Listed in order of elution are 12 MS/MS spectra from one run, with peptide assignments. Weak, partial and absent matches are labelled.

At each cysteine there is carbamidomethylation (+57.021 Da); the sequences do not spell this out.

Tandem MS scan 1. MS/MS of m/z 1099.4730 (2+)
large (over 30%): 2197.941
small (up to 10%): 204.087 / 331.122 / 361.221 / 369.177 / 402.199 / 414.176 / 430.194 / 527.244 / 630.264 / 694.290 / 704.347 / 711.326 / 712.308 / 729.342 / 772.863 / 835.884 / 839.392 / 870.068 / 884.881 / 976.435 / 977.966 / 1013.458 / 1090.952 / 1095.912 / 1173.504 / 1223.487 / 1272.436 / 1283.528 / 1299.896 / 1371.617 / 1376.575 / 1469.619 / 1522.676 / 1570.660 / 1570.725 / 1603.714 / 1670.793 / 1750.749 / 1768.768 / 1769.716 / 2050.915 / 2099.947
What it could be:
- SENVPTTPTPDAESETS(ph)KVE (0.35)
- SENVPTTPTPDAES(ph)ETSKVE (0.25)
- SENVPTTPTPDAESET(ph)SKVE (0.20)
- SENVPTTPT(ph)PDAESETSKVE (0.10)
Precursor neutral mass: 2196.931 Da
Assignments, taking the likeliest candidate:
  331.12 b3
  402.20 a4
  430.19 b4
  527.24 b5
  711.33 b7-H2O
  712.31 b7-NH3
  729.34 b7
  835.88 y16-H3PO4 2+
  884.88 y16 2+
  1090.95 prec-NH3 2+
  1173.50 y11-H3PO4
  1371.62 y13-H3PO4
  1469.62 y13
  1570.66 y14
  1670.79 y16-H3PO4
  1750.75 y16-H2O
  1768.77 y16
  2050.92 b19
  2197.94 prec

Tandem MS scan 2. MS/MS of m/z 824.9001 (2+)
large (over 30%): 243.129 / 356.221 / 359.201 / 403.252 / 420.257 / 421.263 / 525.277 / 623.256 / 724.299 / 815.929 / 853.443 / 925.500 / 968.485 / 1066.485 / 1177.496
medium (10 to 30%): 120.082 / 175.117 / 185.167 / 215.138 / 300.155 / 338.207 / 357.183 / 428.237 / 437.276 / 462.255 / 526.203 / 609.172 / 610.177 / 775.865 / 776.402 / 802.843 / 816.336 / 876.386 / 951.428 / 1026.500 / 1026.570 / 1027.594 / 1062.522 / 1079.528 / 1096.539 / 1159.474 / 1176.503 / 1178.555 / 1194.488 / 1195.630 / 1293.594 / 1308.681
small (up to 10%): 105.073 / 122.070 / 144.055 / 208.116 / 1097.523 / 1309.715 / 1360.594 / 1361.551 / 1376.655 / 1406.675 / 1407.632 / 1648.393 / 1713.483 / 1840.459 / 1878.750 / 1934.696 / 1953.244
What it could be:
- EILVQDGGLTPS(ph)PSR (0.95)
Modified residues: phosphorylation on S12 | Mass error: -0.8 ppm | Intensity explained: 51% | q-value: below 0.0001 | Precursor neutral mass: 1647.786 Da
Assignments:
  175.12 y1
  215.14 a2
  338.21 b3-H2O
  356.22 b3
  359.20 y3
  437.28 b4-H2O
  525.28 y5-H3PO4
  526.20 y4
  623.26 y5
  724.30 y6
  853.44 y9-H3PO4
  876.39 y8-H2O
  925.50 b9
  951.43 y9
  968.49 y10-H3PO4
  1096.54 y11-H3PO4
  1176.50 y11-H2O
  1177.50 y11-NH3
  1195.63 y12-H3PO4
  1293.59 y12
  1308.68 y13-H3PO4
  1406.68 y13

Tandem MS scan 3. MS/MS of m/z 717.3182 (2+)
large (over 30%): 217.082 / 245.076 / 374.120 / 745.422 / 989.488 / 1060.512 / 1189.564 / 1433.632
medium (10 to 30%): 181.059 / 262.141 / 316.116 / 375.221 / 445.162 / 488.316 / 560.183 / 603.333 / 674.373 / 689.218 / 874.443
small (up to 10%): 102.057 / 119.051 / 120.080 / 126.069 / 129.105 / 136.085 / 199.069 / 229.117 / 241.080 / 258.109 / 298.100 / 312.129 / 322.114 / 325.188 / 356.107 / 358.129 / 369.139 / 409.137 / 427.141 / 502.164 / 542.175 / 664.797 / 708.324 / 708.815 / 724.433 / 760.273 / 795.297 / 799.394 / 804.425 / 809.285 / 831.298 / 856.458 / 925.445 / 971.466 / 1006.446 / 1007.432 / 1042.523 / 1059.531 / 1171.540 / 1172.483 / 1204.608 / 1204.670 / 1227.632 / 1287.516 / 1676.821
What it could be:
- DEEADEAADLLDK (0.99)
Modified residues: none | Mass error: +0.9 ppm | Intensity explained: 81% | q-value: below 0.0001 | Precursor neutral mass: 1432.622 Da
Assignments:
  217.08 a2
  229.12 int. DL
  245.08 b2
  258.11 int. AAD
  262.14 y2
  298.10 int. EAD-H2O
  316.12 int. EAD
  356.11 b3-H2O
  374.12 b3
  375.22 y3
  427.14 b4-H2O
  445.16 b4
  488.32 y4
  542.18 b5-H2O
  560.18 b5
  603.33 y5
  674.37 y6
  689.22 b6
  708.32 prec-H2O 2+
  708.82 prec-NH3 2+
  745.42 y7
  760.27 b7
  831.30 b8
  874.44 y8
  971.47 y9-H2O
  989.49 y9
  1042.52 y10-H2O
  1060.51 y10
  1171.54 y11-H2O
  1172.48 b11
  1189.56 y11
  1287.52 b12
  1433.63 prec

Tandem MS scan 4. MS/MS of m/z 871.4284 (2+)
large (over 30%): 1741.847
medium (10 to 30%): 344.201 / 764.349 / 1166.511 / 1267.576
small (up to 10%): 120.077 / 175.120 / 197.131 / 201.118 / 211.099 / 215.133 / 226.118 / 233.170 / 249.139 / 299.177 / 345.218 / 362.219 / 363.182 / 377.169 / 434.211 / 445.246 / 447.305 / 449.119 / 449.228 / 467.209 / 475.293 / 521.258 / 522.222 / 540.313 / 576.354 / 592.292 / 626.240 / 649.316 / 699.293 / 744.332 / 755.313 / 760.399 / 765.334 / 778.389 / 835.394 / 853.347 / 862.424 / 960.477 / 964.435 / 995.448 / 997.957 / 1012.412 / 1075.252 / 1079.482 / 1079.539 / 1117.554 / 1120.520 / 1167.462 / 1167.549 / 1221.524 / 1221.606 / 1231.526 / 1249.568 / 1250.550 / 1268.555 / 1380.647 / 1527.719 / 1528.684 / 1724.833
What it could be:
- LTFITSDTVDGASATDK (0.99)
Modified residues: none | Mass error: +0.3 ppm | Intensity explained: 63% | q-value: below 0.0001 | Precursor neutral mass: 1740.842 Da
Assignments:
  197.13 b2-H2O
  344.20 b3-H2O
  363.18 y3
  475.29 b4
  521.26 y5
  592.29 y6
  649.32 y7
  760.40 b7-H2O
  764.35 y8
  778.39 b7
  862.42 prec-H2O 2+
  1079.48 y11
  1166.51 y12
  1221.61 b12
  1249.57 y13-H2O
  1250.55 y13-NH3
  1267.58 y13
  1380.65 y14
  1527.72 y15
  1741.85 prec

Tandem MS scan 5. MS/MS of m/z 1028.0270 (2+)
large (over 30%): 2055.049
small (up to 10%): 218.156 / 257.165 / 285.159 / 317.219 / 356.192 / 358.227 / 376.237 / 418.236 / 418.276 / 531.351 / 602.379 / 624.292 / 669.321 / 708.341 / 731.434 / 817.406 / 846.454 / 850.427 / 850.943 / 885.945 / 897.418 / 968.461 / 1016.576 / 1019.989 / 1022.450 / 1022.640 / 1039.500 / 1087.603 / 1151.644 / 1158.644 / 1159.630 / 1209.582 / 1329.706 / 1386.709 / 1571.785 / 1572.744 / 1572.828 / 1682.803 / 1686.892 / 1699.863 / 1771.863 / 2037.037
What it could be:
- NGLAQGQGGNAAGIDEALTVAK (0.99)
Modified residues: none | Mass error: +0.1 ppm | Intensity explained: 83% | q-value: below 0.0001 | Precursor neutral mass: 2054.039 Da
Assignments:
  257.17 a3
  285.16 b3
  317.22 y3
  356.19 b4
  531.35 y5
  602.38 y6
  669.32 b7
  708.34 b8-H2O
  731.43 y7
  846.45 y8
  850.43 y18 2+
  885.95 y19 2+
  897.42 b10
  968.46 b11
  1016.58 y10
  1022.45 b12-NH3
  1039.50 b12
  1087.60 y11
  1158.64 y12
  1209.58 b14
  1329.71 y14
  1386.71 y15
  1571.79 y17
  1682.80 y18-NH3
  1699.86 y18
  2055.05 prec

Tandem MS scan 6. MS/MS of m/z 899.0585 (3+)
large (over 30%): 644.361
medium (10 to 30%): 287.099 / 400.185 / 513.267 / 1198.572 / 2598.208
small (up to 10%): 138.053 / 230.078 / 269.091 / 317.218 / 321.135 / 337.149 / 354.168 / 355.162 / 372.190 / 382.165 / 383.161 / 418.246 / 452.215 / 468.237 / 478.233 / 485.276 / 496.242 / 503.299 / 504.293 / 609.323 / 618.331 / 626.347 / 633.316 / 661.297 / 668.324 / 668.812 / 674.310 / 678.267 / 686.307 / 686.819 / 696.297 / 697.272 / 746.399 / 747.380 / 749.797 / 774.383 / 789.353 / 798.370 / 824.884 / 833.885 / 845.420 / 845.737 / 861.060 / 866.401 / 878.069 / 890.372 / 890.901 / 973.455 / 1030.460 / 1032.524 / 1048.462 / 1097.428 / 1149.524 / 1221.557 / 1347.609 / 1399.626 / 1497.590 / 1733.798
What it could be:
- RGADGGFIM(ox)SAS(ph)HNPAGPEEDWGIK (0.50)
- RGADGGFIM(ox)S(ph)ASHNPAGPEEDWGIK (0.35)
Precursor neutral mass: 2694.154 Da
Assignments, taking the likeliest candidate:
  317.22 y3
  383.16 b4-NH3
  452.22 b9-H2O 2+
  478.23 y8-H2O 2+
  503.30 y4
  618.33 y5
  661.30 b7
  746.40 a8
  747.38 y6
  774.38 b8
  866.40 prec-H3PO4 3+
  973.46 y8
  1198.57 y11
  1399.63 b14-H3PO4
  1497.59 b14

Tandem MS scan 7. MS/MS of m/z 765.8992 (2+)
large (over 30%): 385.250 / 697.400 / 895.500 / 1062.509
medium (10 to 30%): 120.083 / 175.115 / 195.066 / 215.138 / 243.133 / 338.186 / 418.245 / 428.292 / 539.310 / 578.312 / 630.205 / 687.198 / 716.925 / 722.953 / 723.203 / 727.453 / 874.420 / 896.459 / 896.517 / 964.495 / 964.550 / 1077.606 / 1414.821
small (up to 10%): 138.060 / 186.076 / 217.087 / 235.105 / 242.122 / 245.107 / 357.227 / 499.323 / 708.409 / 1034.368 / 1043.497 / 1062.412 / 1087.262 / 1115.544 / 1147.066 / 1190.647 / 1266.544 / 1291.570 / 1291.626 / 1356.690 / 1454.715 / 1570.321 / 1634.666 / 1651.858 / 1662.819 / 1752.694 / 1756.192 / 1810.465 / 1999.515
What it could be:
- ELLLS(ph)PTPSQPIR (0.99)
Modified residues: phosphorylation on S5 | Mass error: -1.1 ppm | Intensity explained: 41% | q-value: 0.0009 | Precursor neutral mass: 1529.784 Da
Assignments:
  215.14 a2
  243.13 b2
  385.25 y3
  539.31 y10-H3PO4 2+
  697.40 y6
  716.93 prec-H3PO4 2+
  895.50 y8
  1062.51 y9
  1077.61 y10-H3PO4
  1356.69 b12

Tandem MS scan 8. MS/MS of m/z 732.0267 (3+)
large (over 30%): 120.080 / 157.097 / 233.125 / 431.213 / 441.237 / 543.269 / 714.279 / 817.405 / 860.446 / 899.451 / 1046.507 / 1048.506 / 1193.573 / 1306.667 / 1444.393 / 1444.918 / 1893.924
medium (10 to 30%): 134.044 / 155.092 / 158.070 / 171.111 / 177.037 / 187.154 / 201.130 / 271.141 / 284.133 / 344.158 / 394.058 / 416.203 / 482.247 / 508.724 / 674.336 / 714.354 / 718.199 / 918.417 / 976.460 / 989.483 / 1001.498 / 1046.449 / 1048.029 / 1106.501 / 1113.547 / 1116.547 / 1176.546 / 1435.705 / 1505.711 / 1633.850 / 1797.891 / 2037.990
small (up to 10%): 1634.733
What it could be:
- VGSGPYPTELFGEEGEELRK (0.90)
Modified residues: none | Mass error: -0.3 ppm | Intensity explained: 42% | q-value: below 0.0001 | Precursor neutral mass: 2193.058 Da
Assignments:
  120.08 imm F
  157.10 b2
  441.24 int. PTEL
  817.41 y14 2+
  860.45 y7
  989.48 y8
  1001.50 b10
  1046.51 y9
  1176.55 y10-NH3
  1193.57 y10
  1306.67 y11
  1435.71 y12
  1893.92 y16
  2037.99 y18

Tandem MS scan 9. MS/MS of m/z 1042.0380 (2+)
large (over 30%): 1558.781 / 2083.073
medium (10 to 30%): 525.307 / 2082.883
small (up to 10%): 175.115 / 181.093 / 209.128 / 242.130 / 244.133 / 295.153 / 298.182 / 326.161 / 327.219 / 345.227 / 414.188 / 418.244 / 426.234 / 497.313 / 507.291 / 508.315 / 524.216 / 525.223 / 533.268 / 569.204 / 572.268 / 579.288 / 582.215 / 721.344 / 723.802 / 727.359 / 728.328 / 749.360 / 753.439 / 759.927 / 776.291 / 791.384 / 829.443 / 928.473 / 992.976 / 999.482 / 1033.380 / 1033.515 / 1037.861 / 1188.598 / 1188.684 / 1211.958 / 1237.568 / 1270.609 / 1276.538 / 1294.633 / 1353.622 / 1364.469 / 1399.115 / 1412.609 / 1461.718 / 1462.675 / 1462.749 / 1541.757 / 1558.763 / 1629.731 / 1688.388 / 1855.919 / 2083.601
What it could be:
- AGVPTVPGSEGLVQSTEEAVR (0.90)
Modified residues: none | Mass error: +1.0 ppm | Intensity explained: 50% | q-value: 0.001 | Precursor neutral mass: 2082.061 Da
Assignments:
  345.23 y3
  426.23 b5
  507.29 b6-H2O
  525.31 b6
  791.38 y7
  928.47 y18 2+
  1033.52 prec-NH3 2+
  1461.72 y14
  1462.75 b16-H2O
  1541.76 y15-NH3
  1558.76 y15
  1855.92 y18
  2083.07 prec

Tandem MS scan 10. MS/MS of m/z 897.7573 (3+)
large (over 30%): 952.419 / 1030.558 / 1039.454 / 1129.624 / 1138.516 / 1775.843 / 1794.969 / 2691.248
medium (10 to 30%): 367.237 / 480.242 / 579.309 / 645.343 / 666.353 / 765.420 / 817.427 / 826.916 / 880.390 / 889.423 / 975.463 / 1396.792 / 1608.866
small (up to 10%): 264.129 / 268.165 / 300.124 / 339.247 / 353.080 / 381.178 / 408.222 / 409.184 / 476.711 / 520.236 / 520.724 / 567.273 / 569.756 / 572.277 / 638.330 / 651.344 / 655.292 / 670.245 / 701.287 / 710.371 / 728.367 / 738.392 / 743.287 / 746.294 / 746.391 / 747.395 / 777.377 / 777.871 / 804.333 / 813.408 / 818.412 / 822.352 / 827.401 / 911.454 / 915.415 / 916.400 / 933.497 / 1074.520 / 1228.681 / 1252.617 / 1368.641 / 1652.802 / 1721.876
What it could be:
- GQSPPPVTAPGNGS(ph)LLVSPAM(ox)DLSM(ox)R (0.35)
- GQS(ph)PPPVTAPGNGSLLVSPAM(ox)DLSM(ox)R (0.20)
- other (0.45)
Precursor neutral mass: 2690.250 Da
Assignments, taking the likeliest candidate:
  409.18 y3
  476.71 y8 2+
  520.24 y9 2+
  569.76 y10 2+
  645.34 b7-H2O
  746.39 b8-H2O
  817.43 b9-H2O
  818.41 b9-NH3
  880.39 y16 2+
  952.42 y8
  1039.45 y9
  1074.52 y10-CH4SO
  1138.52 y10
  1652.80 b17
  2691.25 prec

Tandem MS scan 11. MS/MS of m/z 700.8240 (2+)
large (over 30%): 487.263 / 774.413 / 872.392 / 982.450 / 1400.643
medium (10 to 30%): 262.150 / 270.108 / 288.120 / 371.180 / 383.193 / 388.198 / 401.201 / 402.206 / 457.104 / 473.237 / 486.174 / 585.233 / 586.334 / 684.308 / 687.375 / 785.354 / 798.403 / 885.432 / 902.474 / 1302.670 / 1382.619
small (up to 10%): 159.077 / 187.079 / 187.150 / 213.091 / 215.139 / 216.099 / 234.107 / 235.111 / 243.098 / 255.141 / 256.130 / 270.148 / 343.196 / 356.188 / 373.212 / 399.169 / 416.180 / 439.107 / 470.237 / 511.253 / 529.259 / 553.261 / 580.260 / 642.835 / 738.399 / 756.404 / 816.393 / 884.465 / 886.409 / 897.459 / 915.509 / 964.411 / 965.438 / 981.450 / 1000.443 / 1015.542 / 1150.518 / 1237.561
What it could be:
- GETLQSTVVGS(ph)SR (0.80)
- GETLQSTVVGSS(ph)R (0.15)
Precursor neutral mass: 1399.633 Da
Assignments, taking the likeliest candidate:
  159.08 a2
  215.14 int. TL
  216.10 int. QS
  262.15 y2
  270.11 b3-H2O
  288.12 b3
  343.20 int. TLQ
  383.19 b4-H2O
  388.20 y4-H3PO4
  401.20 b4
  486.17 y4
  487.26 y5-H3PO4
  511.25 b5-H2O
  529.26 b5
  585.23 y5
  586.33 y6-H3PO4
  684.31 y6
  687.38 y7-H3PO4
  774.41 y8-H3PO4
  785.35 y7
  798.40 b8-H2O
  872.39 y8
  897.46 b9-H2O
  902.47 y9-H3PO4
  982.45 y9-H2O
  1000.44 y9
  1015.54 y10-H3PO4
  1400.64 prec

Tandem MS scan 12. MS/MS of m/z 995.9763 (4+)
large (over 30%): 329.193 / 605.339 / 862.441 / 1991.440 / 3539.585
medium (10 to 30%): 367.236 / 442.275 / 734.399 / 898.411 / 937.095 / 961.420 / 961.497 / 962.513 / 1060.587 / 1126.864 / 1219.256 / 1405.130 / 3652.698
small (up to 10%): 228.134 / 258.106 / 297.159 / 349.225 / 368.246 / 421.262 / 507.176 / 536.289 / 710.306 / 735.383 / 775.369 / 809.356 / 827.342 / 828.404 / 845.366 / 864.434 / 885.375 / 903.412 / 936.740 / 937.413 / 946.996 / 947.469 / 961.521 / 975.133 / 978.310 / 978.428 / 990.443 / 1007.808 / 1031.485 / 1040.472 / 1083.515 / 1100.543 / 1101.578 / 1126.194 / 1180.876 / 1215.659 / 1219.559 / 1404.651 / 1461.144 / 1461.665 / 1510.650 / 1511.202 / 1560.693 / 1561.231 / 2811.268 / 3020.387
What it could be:
- IAHVDGSDHVNGSAYGNGVAHFDGSDIDIVVQEYIPGR (0.90)
Modified residues: none | Mass error: +0.9 ppm | Intensity explained: 47% | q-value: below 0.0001 | Precursor neutral mass: 3979.876 Da
Assignments:
  228.13 int. VQ
  258.11 int. QE
  297.16 b6 2+
  329.19 y3
  421.26 b4
  442.28 y4
  536.29 b5
  605.34 y5
  862.44 y7
  898.41 b27 3+
  936.74 b28 3+
  961.52 y8
  1031.49 b10
  1040.47 b31 3+
  1060.59 y9
  1126.19 b33 3+
  1461.14 b29 2+
  3020.39 b30
  3539.59 b34
  3652.70 b35

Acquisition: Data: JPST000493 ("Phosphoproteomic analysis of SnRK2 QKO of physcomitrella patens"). The study looks for phosphoproteins that act downstream of SnRK2 protein kinases in abscisic acid (ABA) signalling in the moss Physcomitrella patens. Phosphoproteomes of a SnRK2 quadruple knockout mutant were measured by label-free LC-MS/MS, presumably alongside wild type. Sample details: organism: Physcomitrella patens. The proteins had been digested by trypsin. The spectra were recorded on TripleTOF 5600.